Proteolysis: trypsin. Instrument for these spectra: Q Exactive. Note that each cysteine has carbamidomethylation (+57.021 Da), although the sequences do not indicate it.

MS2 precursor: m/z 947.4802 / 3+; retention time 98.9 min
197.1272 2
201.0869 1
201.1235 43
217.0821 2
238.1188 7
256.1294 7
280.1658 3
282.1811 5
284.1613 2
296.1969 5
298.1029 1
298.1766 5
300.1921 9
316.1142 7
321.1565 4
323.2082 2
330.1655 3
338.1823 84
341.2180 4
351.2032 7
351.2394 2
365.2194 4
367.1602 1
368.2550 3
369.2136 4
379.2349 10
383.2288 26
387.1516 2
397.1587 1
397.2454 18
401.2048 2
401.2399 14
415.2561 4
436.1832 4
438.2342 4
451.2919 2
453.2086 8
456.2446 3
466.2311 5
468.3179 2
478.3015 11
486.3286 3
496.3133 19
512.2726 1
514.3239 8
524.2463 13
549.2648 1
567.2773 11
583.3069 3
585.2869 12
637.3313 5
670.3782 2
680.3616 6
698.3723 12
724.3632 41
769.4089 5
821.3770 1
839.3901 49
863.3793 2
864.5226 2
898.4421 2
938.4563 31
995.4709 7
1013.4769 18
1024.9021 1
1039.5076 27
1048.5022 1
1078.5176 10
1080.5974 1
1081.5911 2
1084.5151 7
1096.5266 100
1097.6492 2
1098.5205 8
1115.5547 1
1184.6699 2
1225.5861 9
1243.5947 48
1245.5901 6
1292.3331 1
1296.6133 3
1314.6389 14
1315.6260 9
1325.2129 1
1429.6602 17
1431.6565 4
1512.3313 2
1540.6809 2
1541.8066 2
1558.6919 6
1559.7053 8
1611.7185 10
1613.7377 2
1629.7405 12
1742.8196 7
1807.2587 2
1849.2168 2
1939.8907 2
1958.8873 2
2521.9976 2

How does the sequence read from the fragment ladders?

Neutral mass 2839.419 Da (precursor m/z 947.4802, 3+).

y series read C-terminus first; origin at water plus a proton (19.018):
y2 338.1823: +319.1645 = tentatively R + Y, order unknown
y3 453.2086: +115.0263 = D
y4 524.2463: +71.0377 = A
y5 637.3313: +113.0850 = L/I
y6 724.3632: +87.0319 = S
y7 839.3901: +115.0269 = D
y8 938.4563: +99.0662 = V
y9 1039.5076: +101.0513 = T
y10 1096.5266: +57.0190 = G
y11 1243.5947: +147.0681 = F
y12 1314.6389: +71.0442 = A
y13 1429.6602: +115.0213 = D
y14 1558.6919: +129.0317 = E
y15 1629.7405: +71.0486 = A
y16 1742.8196: +113.0791 = L/I
y18 1958.8873: +216.0677 = tentatively D + T, or E + S, order unknown
MH+ minus the last y ion: 881.54 = residues not identified by this step

b series, reading in from the N-terminus, initial value a proton (1.007):
b2 201.1235: +200.1162 = tentatively L/I + S, or T + V, order unknown
b3 300.1921: +99.0686 = V
b4 401.2399: +101.0478 = T
b5 514.3239: +113.0840 = L/I

Given the precursor mass, the b ion at 514.3239 and the y ion at 1958.8873 break bonds that are 368.22 apart: residues not identified by this step

These singly charged ions give only part of the sequence: <200.1162>VTL<368.22><216.0677>LAEDAFGTVDSLAD<319.1645>. Each L may be isoleucine.

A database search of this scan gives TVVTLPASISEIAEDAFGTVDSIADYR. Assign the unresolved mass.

The gap of 200.1162 is TV, calculated 200.116.
The gap of 368.22 is PASI, calculated 368.206.
The gap of 216.0677 is SE, calculated 216.075.
The gap of 319.1645 is YR, calculated 319.164.
Its calculated mass is 2839.413 Da, and the precursor gives 2839.419.

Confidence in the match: very strong
Annotated peaks: 201.0869 is internal-AE | 201.1235 is b2+ | 217.0821 is internal-SE | 238.1188 is internal-PAS-H2O | 256.1294 is internal-PAS | 282.1811 is b3-H2O+ | 298.1029 is internal-AED-H2O | 300.1921 is b3+ | 316.1142 is internal-AED | 321.1565 is y2-NH3+ | 330.1655 is internal-ISE | 338.1823 is y2+ | 369.2136 is internal-LPAS | 383.2288 is b4-H2O+ | 387.1516 is internal-AEDA | 401.2048 is internal-SEIA | 401.2399 is b4+ | 436.1832 is y3-NH3+ | 453.2086 is y3+ | 456.2446 is internal-PASIS | 486.3286 is a5+ | 496.3133 is b5-H2O+ | 514.3239 is b5+ | 524.2463 is y4+ | 585.2869 is internal-PASISE | 637.3313 is y5+ | 724.3632 is y6+ | 821.3770 is y7-H2O+ | 839.3901 is y7+ | 864.5226 is b9-H2O+ | 938.4563 is y8+ | 1039.5076 is y9+ | 1078.5176 is y10-H2O+ | 1080.5974 is b11-H2O+ | 1096.5266 is y10+ | 1225.5861 is y11-H2O+ | 1243.5947 is y11+ | 1296.6133 is y12-H2O+ | 1314.6389 is y12+ | 1429.6602 is y13+ | 1540.6809 is y14-H2O+ | 1558.6919 is y14+ | 1559.7053 is y14+ isotope | 1611.7185 is y15-H2O+ | 1629.7405 is y15+ | 1742.8196 is y16+ | 1958.8873 is y18+